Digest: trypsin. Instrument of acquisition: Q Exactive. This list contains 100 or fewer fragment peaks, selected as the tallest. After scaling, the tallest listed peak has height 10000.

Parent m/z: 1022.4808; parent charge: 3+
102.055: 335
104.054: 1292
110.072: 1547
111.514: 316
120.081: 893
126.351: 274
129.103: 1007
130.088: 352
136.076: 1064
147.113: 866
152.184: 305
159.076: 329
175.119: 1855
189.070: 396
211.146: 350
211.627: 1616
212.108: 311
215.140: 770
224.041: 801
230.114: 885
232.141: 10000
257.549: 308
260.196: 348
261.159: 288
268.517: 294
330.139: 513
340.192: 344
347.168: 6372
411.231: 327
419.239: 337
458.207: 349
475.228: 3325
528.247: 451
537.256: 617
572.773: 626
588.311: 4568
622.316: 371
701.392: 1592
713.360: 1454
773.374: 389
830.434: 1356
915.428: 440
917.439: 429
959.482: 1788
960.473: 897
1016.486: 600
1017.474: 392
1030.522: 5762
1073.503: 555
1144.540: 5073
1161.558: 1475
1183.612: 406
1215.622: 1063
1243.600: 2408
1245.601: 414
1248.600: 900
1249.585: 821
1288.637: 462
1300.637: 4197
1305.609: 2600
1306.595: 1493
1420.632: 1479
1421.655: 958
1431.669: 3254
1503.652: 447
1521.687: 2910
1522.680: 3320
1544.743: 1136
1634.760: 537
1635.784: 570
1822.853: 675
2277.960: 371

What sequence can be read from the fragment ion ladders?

Neutral precursor mass: 3064.421 Da, from m/z 1022.4808 at charge 3+.

y series (read from the C-terminus; start 19.018, water plus a proton):
y1 175.119: +156.101 = R
y2 232.141: +57.022 = G
y3 347.168: +115.027 = perhaps D
y4 475.228: +128.060 = Q
y5 588.311: +113.083 = L/I
y6 701.392: +113.081 = L/I
y7 830.434: +129.042 = E
y8 959.482: +129.048 = E
y9 1030.522: +71.040 = A
y10 1161.558: +131.036 = M
y11 1248.600: +87.042 = S
y12 1305.609: +57.009 = G
y13 1420.632: +115.023 = D
y14 1521.687: +101.055 = T
y15 1634.760: +113.073 = L/I
End of the y ladder to MH+: 1430.67 = a stretch that the mass alone does not identify

b series, read from the N-terminus, starting from a proton (1.007):
b ion 713.360: +712.353 = a stretch that the mass alone does not identify
b ion 915.428: +202.068 = a gap that fits A + M, or C + V, or D + S (order open)
b ion 1016.486: +101.058 = T
b ion 1073.503: +57.017 = G
b ion 1144.540: +71.037 = A
b ion 1243.600: +99.060 = V
b ion 1300.637: +57.037 = G
b ion 1431.669: +131.032 = M
b ion 1544.743: +113.074 = L/I

So far the sequence reads {712.353}{202.068}TGAVGMLTDGSMAEELLQ{115.027}GR, with masses in place of the unread parts. Mass does not tell L from I, so L stands for either.

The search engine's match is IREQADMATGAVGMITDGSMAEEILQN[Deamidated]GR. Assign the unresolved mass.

712.353 Da is IREQAD, whose residues add up to 712.350.
202.068 Da is MA, whose residues add up to 202.078.
115.027 Da is N[Deamidated], whose residues add up to 115.027.
Calculated mass 3064.426 Da; observed 3064.421 Da.

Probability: 99%
Fragment annotation: 175.119 y1 | 232.141 y2 | 347.168 y3 | 475.228 y4 | 588.311 y5 | 701.392 y6 | 830.434 y7 | 959.482 y8 | 1030.522 y9 | 1161.558 y10 | 1248.600 y11 | 1305.609 y12 | 1420.632 y13 | 1521.687 y14 | 1634.760 y15 | 1822.853 y17 | 713.360 b6 | 915.428 b8 | 1016.486 b9 | 1073.503 b10 | 537.256 b10^2+ | 1144.540 b11 | 572.773 b11^2+ | 1243.600 b12 | 622.316 b12^2+ | 1300.637 b13 | 1431.669 b14 | 1544.743 b15 | 330.139 y3-NH3 | 458.207 y4-NH3 | 1503.652 y14-H2O | 528.247 b10-H2O^2+ | 1215.622 a12 | 159.076 int TG | 189.070 int GM | 215.140 int IT | 230.114 int ATG | 102.055 imm E | 104.054 imm M | 1522.680 y14 13C